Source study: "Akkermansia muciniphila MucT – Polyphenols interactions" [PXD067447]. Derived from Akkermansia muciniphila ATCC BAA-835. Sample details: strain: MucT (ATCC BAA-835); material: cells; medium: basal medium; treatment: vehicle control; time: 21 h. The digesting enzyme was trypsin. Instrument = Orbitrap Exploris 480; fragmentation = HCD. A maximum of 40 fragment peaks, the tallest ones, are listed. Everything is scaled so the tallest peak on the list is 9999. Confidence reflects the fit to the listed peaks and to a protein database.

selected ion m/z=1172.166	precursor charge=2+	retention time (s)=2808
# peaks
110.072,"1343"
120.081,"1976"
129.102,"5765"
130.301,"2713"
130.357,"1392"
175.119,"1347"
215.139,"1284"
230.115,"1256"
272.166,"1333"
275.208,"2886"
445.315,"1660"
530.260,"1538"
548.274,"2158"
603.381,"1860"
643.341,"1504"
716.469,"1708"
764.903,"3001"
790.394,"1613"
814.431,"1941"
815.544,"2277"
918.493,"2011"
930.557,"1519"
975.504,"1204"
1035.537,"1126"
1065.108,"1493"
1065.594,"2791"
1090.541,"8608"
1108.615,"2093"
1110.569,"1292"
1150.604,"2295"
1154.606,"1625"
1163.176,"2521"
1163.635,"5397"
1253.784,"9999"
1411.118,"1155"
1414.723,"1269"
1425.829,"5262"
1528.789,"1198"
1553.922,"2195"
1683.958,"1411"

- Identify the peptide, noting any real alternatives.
  TLGFELEKGDPLLDVLSAAVKK
Confidence in the match: 0.99

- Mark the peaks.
  y2: 275.208
y4: 445.315
y6: 603.381
y7: 716.469
y8: 815.544
y9: 930.557
y12: 1253.784
y14: 1425.829
y15: 1553.922
y20(2+): 1065.108
b2: 215.139
b5: 548.274
b7: 790.394
b8: 918.493
b9: 975.504
b10: 1090.541
b14: 1528.789
b14(2+): 764.903
b15(2+): 814.431
y1-H2O: 129.102
b5-H2O: 530.260
b6-H2O: 643.341
prec-H2O(2+): 1163.176
prec-NH3(2+): 1163.635
internal SAA: 230.115
F immonium: 120.081

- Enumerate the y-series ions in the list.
  y2, y4, y6, y7, y8, y9, y12, y14, y15 and y20.

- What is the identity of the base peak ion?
  m/z: 1253.784 | Ion: y12 | Description: the last 12 residues (PLLDVLSAAVKK), charge 1+

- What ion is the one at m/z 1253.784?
  m/z 1253.784 represents y12, namely the last 12 residues (PLLDVLSAAVKK), charge 1+.

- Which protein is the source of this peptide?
  Citramalate synthase (Amuc_2039, B2UP78), residues 347 to 368.